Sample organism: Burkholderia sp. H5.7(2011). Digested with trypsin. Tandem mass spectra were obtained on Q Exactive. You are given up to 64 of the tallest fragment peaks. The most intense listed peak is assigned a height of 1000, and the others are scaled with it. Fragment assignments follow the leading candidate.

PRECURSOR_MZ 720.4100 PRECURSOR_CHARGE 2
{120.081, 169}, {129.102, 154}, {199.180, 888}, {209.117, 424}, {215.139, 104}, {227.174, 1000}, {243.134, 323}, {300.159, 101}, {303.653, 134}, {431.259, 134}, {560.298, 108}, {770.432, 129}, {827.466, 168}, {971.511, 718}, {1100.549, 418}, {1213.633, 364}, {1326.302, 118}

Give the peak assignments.
431.259 (y4), 560.298 (y5), 770.432 (y7), 827.466 (y8), 971.511 (y10), 1100.549 (y11), 1213.633 (y12), 227.174 (b2), 129.102 (y1-18), 199.180 (a2), 215.139 (internal-IE-28), 243.134 (internal-IE)

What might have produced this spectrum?
LLIEGSGPIEINGK
Conf.: almost certain